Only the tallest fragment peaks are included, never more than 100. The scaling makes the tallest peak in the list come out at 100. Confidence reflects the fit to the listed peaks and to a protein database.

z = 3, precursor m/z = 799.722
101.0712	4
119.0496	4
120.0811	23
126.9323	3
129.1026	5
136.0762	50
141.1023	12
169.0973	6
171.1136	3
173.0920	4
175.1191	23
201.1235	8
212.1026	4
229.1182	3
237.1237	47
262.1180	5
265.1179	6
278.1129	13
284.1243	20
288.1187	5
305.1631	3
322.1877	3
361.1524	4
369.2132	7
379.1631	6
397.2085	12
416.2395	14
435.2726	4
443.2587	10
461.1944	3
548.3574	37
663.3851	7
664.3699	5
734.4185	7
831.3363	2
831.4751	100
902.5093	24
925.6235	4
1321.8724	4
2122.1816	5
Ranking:
1. TYNFEYNYTADLAPADIIFR, probability 0.99
Modified residues: none; Chemical formula: C112H157N25O34; Monoisotopic mass: 2396.1325 Da; Intensity explained: 87%; Backbone bonds with an ion: 10 of 19; Measured neutral mass: 2396.144 Da
Annotation: [(120.0811, "immonium F"), (136.0762, "immonium Y"), (141.1023, "internal-AP-CO"), (169.0973, "internal-AP"), (173.0920, "internal-TA"), (175.1191, "y1"), (201.1235, "internal-DL-CO"), (229.1182, "internal-DL"), (237.1237, "a2"), (262.1180, "internal-NF"), (265.1179, "b2"), (278.1129, "internal-YN"), (284.1243, "internal-PAD"), (288.1187, "internal-TAD"), (305.1631, "y2-NH3"), (322.1877, "y2"), (361.1524, "b3-H2O"), (379.1631, "b3"), (397.2085, "internal-DLAP"), (416.2395, "y7 2+"), (435.2726, "y3"), (548.3574, "y4"), (663.3851, "y5"), (734.4185, "y6"), (831.4751, "y7"), (902.5093, "y8")]

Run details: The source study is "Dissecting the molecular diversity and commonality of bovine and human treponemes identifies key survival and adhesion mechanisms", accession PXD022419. The digesting enzyme was trypsin. Spectrometer: Q Exactive.